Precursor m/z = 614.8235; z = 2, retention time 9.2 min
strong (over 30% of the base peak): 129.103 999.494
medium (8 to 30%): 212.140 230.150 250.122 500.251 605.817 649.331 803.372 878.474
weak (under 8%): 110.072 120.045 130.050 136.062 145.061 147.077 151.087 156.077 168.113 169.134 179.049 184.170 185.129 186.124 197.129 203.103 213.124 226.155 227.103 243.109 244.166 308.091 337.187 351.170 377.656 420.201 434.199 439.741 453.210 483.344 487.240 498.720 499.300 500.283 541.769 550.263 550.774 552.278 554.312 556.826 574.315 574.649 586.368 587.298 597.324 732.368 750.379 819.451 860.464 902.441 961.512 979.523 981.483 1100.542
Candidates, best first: {"KTPVSEHVTKC": "very high"}
Modified residues: none
Calculated monoisotopic mass: 1227.6282 Da
Explained intensity: 51%
Bonds covered: 8 of 10
From protein: Albumin (Alb, P07724)
Precursor neutral mass: 1227.632 Da
Order not fixed by the main ion series: S5-E6, H7-V8
Fragment matches: 110.072 -> H immonium, 169.134 -> int. PV-28, 197.129 -> int. PV, 212.140 -> b2-18, 213.124 -> b2-17, 230.150 -> b2, 250.122 -> y2, 351.170 -> y3, 439.741 -> b8(2+), 453.210 -> int. VSEH, 500.251 -> y9(2+), 541.769 -> y10-18(2+), 550.263 -> int. PVSEH, 550.774 -> y10(2+), 554.312 -> b10(2+), 587.298 -> y5, 605.817 -> p-18(2+), 649.331 -> int. PVSEHV, 803.372 -> y7, 860.464 -> b8-18, 878.474 -> b8, 902.441 -> y8, 961.512 -> b9-18, 979.523 -> b9, 981.483 -> y9-18, 999.494 -> y9, 1100.542 -> y10

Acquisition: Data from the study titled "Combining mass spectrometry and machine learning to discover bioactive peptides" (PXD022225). Sampled organism(s): Mus musculus. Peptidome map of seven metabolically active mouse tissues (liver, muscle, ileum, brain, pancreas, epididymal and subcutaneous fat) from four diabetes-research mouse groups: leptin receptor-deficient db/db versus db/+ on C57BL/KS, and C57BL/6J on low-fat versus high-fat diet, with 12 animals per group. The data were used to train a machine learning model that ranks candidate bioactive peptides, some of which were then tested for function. Take into account that no protease digestion was applied to these peptides. Fragmentation mode: HCD.